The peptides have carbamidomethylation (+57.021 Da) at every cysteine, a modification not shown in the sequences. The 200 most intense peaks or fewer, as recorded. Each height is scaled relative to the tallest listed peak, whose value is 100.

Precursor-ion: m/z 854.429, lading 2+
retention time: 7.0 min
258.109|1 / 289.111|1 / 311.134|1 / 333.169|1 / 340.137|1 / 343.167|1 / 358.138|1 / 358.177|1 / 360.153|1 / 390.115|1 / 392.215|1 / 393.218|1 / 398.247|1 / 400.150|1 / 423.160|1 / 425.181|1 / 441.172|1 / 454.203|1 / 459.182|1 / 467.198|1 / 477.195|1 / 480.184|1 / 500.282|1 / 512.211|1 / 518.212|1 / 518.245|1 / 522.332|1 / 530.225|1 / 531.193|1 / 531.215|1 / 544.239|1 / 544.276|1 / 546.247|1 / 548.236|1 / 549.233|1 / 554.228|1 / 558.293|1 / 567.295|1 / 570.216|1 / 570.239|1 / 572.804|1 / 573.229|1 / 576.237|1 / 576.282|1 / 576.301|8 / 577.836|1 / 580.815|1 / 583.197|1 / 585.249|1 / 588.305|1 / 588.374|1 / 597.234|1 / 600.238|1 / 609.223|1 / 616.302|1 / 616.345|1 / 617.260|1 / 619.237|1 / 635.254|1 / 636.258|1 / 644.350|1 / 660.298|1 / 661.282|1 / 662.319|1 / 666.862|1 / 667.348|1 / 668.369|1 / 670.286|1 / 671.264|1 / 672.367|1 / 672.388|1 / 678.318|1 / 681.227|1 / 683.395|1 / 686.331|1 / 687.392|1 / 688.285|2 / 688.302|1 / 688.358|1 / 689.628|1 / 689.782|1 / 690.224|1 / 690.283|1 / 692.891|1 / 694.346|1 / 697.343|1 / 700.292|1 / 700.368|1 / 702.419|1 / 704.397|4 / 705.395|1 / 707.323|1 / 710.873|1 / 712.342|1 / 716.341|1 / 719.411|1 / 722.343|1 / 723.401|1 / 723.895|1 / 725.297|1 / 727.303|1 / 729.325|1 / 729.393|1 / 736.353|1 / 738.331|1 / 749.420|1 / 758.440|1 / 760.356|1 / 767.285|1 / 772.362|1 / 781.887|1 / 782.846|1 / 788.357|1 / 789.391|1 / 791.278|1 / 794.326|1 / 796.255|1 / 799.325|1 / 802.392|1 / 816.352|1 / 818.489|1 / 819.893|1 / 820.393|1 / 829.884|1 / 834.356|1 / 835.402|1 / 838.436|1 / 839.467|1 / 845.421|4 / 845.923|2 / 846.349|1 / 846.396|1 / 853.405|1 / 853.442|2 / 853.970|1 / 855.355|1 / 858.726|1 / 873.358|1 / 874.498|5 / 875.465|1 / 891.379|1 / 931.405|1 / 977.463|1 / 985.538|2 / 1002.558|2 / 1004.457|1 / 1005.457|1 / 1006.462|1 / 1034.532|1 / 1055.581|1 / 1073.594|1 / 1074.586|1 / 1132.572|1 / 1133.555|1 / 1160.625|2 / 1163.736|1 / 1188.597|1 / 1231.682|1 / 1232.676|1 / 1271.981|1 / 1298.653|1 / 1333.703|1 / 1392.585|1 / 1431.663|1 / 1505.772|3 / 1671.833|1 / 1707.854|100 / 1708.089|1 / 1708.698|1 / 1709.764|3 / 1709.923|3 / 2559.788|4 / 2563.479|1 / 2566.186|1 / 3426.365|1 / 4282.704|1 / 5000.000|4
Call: SNSSTASAQGIKPSASSK
How sure: probable
Calculated monoisotopic mass: 1706.8435 Da | Explained intensity: 66% | Precursor neutral mass: 1706.843 Da | Order not shown by the fragments: S1-S3, P13-S14, S16-K18
What each peak is:
289.111 → b(3)
358.138 → b(4)-18
392.215 → y(4)
459.182 → b(5)-18
477.195 → b(5)
530.225 → b(6)-18
548.236 → b(6)
558.293 → y(6)-18
576.301 → y(6)
580.815 → y(12)^2
616.345 → y(13)^2
617.260 → b(7)-18
635.254 → b(7)
666.862 → y(14)^2
688.285 → b(8)-18
694.346 → b(15)^2
704.397 → y(7)
705.395 → y(7) iso1
772.362 → b(17)-18^2
802.392 → y(17)-17^2
816.352 → b(9)-18
834.356 → b(9)
845.421 → prec-18^2
845.923 → prec-18^2 iso1
873.358 → b(10)-18
874.498 → y(9)
891.379 → b(10)
985.538 → y(10)-17
1002.558 → y(10)
1004.457 → b(11)
1005.457 → b(11) iso1
1055.581 → y(11)-18
1073.594 → y(11)
1132.572 → b(12)
1160.625 → y(12)
1231.682 → y(13)
1232.676 → y(13) iso1
1298.653 → b(14)-18
1707.854 → prec

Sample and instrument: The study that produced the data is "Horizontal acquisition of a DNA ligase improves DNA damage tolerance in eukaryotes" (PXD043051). organism=Adineta vaga. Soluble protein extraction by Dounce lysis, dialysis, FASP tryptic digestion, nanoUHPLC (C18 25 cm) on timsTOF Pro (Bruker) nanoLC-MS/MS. Sample details: material: whole animal soluble protein extract. For digestion, trypsin was used. Spectrometer: timsTOF Pro.